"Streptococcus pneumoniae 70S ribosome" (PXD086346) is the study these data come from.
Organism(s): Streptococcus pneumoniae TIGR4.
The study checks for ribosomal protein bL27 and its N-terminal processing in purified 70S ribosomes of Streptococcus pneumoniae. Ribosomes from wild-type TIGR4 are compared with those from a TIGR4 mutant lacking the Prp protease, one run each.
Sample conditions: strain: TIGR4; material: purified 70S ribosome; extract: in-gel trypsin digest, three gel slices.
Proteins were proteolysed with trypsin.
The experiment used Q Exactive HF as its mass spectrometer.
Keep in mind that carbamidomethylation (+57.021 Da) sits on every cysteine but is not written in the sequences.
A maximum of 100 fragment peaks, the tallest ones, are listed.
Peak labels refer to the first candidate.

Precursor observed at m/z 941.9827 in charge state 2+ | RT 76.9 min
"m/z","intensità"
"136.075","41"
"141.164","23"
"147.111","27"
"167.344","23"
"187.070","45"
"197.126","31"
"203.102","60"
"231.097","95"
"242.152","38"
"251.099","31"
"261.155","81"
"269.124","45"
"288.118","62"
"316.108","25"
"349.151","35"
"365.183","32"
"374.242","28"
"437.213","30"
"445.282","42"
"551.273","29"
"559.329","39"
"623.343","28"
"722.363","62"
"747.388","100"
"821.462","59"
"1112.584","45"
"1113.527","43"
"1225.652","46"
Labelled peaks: 147.111 y1; 261.155 y2; 374.242 y3; 445.282 y4; 559.329 y5; 821.462 y7; 1112.584 y9; 1225.652 y10; 231.097 b2; 288.118 b3; 203.102 a2; 187.070 internal EG; 242.152 internal LQ; 349.151 internal YNA; 136.075 imm Y
Interpretation: TEGELQLYQVYNAINK (high)
Modified residues: none
Elemental formula: C84H131N21O28
Error: +1.9 ppm
Matched intensity: 60%
Cleavages seen: 10 of 15
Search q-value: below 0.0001
Protein: Pyruvate oxidase (spxB, Q54970)
Residues: 361-376
Precursor neutral mass: 1881.951 Da
Residues the ladder does not order: T1-E2, E4-Q6, Y8-Q9, V10-Y11